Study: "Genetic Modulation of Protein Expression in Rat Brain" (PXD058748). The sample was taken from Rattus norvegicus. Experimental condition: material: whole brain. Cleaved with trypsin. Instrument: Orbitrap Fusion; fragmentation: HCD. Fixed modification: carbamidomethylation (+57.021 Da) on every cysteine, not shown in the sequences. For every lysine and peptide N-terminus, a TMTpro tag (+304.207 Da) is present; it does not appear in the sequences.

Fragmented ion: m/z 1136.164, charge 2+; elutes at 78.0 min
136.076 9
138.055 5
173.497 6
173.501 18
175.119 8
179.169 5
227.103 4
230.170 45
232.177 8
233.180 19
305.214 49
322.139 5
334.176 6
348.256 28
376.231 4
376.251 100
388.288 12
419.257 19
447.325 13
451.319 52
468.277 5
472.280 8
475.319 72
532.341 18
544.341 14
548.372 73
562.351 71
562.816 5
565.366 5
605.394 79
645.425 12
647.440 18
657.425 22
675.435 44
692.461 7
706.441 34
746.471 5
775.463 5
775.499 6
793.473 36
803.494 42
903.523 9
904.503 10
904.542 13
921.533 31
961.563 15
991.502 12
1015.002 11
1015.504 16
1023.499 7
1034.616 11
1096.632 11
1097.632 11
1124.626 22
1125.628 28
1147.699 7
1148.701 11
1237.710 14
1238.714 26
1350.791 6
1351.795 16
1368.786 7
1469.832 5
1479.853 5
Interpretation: AVSIQTGYLIQSTGPK (very strong, 99%)
Modified residues: only the fixed ones; Formula: C90[13C]14H173N21[15N]4O30; Calculated monoisotopic mass: 2270.3131 Da; Intensity explained: 74%; Backbone bonds with an ion: 15 of 15; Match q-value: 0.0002
Fragment annotation:
mz,ion
136.08,imm Y
305.21,cleaved tag
322.14,internal TGY
334.18,internal GYL
348.26,a1
376.25,b1
447.33,a2
451.32,y1
475.32,b2
544.34,b3-H2O
548.37,y2
562.35,b3
605.39,y3
647.44,a4
657.43,b4-H2O
675.44,b4
706.44,y4
775.46,y5-H2O
775.50,a5
793.47,y5
803.49,b5
903.52,y6-H2O
904.50,y6-NH3
904.54,b6
921.53,y6
961.56,b7
1034.62,y7
1096.63,a8
1097.63,a8 13C
1124.63,b8
1125.63,b8 13C
1147.70,y8
1237.71,b9
1350.79,b10